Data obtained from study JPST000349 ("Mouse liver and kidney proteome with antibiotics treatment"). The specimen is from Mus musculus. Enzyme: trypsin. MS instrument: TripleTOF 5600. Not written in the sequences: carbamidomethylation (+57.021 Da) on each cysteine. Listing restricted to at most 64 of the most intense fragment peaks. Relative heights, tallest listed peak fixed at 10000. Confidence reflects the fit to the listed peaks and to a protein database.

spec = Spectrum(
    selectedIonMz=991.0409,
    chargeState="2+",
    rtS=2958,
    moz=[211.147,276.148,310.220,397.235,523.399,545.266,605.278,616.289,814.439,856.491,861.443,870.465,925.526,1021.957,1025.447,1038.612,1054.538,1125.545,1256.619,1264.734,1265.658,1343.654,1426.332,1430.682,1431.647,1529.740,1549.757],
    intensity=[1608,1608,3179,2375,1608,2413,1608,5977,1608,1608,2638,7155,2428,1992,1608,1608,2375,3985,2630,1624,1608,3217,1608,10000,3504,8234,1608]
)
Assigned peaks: 1430.682 (y14); 1529.740 (y15); 616.289 (y6); 1343.654 (y13); 861.443 (y17-H2O 2+); 1256.619 (y12); 545.266 (y5); 1054.538 (y10); 856.491 (b8)
Shortlist:
  KIPIVSSMAEPLVAGPDEK: good, 90%
Modifications: none
Molecular formula: C88H149N21O28S
Calculated mass: 1980.0602 Da
Share of listed intensity explained: 48%
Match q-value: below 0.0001
Precursor neutral mass: 1980.067 Da
Order not fixed by the main ion series: K1-I4, E10-V13, G15-K19